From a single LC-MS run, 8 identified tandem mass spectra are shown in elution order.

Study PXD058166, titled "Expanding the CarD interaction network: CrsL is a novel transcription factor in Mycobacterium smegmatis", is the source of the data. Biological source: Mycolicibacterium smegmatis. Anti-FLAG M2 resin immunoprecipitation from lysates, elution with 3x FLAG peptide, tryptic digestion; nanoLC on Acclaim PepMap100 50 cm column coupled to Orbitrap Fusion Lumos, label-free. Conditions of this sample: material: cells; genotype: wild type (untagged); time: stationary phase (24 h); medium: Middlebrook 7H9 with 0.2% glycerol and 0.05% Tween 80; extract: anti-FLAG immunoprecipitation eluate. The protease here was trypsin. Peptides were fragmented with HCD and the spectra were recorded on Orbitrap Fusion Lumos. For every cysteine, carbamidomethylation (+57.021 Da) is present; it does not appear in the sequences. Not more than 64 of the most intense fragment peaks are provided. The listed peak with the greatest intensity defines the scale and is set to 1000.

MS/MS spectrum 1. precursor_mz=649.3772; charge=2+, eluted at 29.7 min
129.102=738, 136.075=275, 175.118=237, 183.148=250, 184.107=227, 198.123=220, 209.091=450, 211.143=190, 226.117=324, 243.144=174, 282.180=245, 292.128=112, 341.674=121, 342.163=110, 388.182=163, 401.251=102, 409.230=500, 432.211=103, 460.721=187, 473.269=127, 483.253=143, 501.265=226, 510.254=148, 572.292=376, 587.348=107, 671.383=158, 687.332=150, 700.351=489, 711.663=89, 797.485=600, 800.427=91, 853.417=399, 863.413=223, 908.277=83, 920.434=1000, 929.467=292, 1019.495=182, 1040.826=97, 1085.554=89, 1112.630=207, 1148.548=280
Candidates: {"GKSDIPIGVNIGK": "90%"}
Chemical formula: C57H100N16O18
Fragment assignments: 129.10 [y1-H2O] | 388.18 [b4] | 473.27 [a5] | 483.25 [b5-H2O] | 501.27 [b5] | 587.35 [y6] | 797.49 [y8] | 1112.63 [y11]
Likely co-fragmented peptide: NKPIAFEEVGYQYPHR (3+, m/z 650.00): 175.12 [y1] | 243.14 [b2] | 409.23 [y3] | 572.29 [y4] | 671.38 [b6] | 700.35 [y5] | 800.43 [b7] | 863.41 [y6] | 920.43 [y7] | 929.47 [b8] | 1085.55 [b10] | 1148.55 [y9]

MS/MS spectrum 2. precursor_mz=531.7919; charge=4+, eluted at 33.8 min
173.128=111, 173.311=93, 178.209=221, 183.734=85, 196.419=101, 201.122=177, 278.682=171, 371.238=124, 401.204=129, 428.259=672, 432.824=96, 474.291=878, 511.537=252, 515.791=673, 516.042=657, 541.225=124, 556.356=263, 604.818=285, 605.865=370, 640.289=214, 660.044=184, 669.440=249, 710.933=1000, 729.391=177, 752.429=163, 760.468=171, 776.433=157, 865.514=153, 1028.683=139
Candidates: {"M[+15.9949]DDINVPIKDQGIIKGPVR": "90%"}
Chemical formula: C92H158N26O29S
Fragment assignments: 278.68 [y5²⁺] | 371.24 [y3] | 428.26 [y4] | 474.29 [y13³⁺] | 515.79 [precursor-CH4SO⁴⁺] | 516.04 [precursor-CH4SO⁴⁺ isotope] | 541.23 [b5-CH4SO] | 556.36 [y5] | 605.87 [y11²⁺] | 640.29 [b6-CH4SO] | 669.44 [y6] | 710.93 [y13²⁺] | 760.47 [y14²⁺] | 865.51 [y16-NH3²⁺]

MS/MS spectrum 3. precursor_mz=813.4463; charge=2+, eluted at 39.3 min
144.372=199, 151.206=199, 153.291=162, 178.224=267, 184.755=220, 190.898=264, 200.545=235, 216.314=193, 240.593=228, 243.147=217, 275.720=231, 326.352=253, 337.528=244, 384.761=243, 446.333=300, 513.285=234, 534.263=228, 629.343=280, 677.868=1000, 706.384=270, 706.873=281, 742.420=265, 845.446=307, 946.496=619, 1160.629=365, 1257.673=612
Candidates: {"LTGPPTITNDGVTIAR": "90%"}
Chemical formula: C70H120N20O24
Fragment assignments: 629.34 [y12²⁺] | 677.87 [y13²⁺] | 706.38 [y14²⁺] | 845.45 [y8] | 946.50 [y9] | 1160.63 [y11] | 1257.67 [y12]

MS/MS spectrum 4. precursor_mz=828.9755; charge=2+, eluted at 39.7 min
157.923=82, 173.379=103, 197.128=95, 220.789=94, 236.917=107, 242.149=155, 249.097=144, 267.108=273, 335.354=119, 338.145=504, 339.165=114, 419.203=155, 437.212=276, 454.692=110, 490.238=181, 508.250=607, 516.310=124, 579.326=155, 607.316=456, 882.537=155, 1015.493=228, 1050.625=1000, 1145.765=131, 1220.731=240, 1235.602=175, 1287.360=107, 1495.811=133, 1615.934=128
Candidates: {"EHAVAVPAPGLVAIAGGK": "90%"}
Chemical formula: C75H125N21O21
Fragment assignments: 197.13 [internal VP] | 242.15 [internal AVA] | 249.10 [b2-H2O] | 267.11 [b2] | 338.15 [b3] | 419.20 [b4-H2O] | 437.21 [b4] | 490.24 [b5-H2O] | 508.25 [b5] | 516.31 [y6] | 579.33 [a6] | 607.32 [b6] | 882.54 [y10] | 1050.63 [y12] | 1220.73 [y14]

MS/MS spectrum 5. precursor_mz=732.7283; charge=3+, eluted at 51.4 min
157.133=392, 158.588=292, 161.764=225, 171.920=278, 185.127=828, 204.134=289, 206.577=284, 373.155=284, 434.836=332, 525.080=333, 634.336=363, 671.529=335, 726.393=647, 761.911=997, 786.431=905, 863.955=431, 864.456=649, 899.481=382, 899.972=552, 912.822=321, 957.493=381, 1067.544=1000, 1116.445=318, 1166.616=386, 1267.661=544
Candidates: {"LAVDAGFAALTVGSHPVADSIGK": "90%"}
Chemical formula: C98H158N26O31
Fragment assignments: 157.13 [a2] | 185.13 [b2] | 204.13 [y2] | 634.34 [y13²⁺] | 726.39 [y15²⁺] | 761.91 [y16²⁺] | 786.43 [y8] | 863.96 [y18²⁺] | 864.46 [y18²⁺ isotope] | 899.48 [y19²⁺] | 1067.54 [y11] | 1166.62 [y12] | 1267.66 [y13]

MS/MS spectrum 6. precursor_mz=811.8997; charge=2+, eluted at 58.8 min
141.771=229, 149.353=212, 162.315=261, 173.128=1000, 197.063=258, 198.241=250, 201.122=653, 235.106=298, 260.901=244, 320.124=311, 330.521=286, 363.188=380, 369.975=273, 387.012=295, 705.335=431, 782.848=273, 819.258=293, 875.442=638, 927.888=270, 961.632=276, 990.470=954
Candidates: {"SLFDGLDGINEVTDK": "90%"}
Chemical formula: C70H111N17O27
Fragment assignments: 173.13 [a2] | 201.12 [b2] | 320.12 [internal FDG] | 363.19 [y3] | 705.34 [y6] | 875.44 [y8] | 990.47 [y9]

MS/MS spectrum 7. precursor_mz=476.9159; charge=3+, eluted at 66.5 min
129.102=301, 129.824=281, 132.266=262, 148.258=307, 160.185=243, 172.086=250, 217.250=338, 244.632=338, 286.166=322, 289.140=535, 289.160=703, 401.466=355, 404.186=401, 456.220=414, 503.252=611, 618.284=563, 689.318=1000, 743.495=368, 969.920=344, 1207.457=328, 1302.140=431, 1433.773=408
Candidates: {"ADLLDVIADVDNR": "90%"}
Chemical formula: C60H101N17O23
Fragment assignments: 289.16 [y2] | 404.19 [y3] | 503.25 [y4] | 618.28 [y5] | 689.32 [y6]

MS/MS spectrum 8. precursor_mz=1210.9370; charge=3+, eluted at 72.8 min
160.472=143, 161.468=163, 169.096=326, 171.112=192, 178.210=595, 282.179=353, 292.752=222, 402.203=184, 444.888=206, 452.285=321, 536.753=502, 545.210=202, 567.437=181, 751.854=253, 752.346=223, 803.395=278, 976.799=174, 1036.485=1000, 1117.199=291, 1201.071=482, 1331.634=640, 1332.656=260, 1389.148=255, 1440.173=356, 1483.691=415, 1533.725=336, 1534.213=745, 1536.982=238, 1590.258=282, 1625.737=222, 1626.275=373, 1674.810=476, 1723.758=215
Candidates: {"VAIPALTSTDYVNTIPTELEPWFPGDEDVERR": "90%"}
Chemical formula: C163H248N40O54
Fragment assignments: 171.11 [b2] | 282.18 [internal AIP] | 402.20 [y6²⁺] | 452.29 [b5] | 536.75 [y9²⁺] | 751.85 [y12²⁺] | 803.40 [y6] | 1036.49 [y17²⁺] | 1331.63 [y22²⁺] | 1389.15 [y23²⁺] | 1533.73 [y26²⁺] | 1590.26 [y27²⁺]